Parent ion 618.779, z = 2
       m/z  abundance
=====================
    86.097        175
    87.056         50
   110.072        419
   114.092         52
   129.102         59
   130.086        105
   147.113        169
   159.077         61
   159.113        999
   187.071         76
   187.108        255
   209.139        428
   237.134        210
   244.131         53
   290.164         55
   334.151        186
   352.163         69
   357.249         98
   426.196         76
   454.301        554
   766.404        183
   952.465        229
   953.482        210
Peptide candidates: {"SVGEDS[Phospho]QPPLK": "very high"}
Mods: phosphorylation on S6
Chemical formula: C49H82N13O22P
Calculated mass: 1235.5435 Da
Bond coverage: 5 of 10
Observed mass: 1235.543 Da
Fragment matches:
* 86.097 = L/I immonium
* 129.102 = y1-H2O
* 130.086 = y1-NH3
* 147.113 = y1
* 159.077 = internal GE-CO
* 159.113 = a2
* 187.071 = internal GE
* 187.108 = b2
* 244.131 = b3
* 357.249 = y3
* 454.301 = y4
* 766.404 = y7-H3PO4
* 952.465 = y9-H3PO4

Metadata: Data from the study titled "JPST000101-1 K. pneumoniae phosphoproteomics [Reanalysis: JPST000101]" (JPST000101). The sample was obtained from Klebsiella pneumoniae. Digestion: trypsin. Measured on TripleTOF 5600.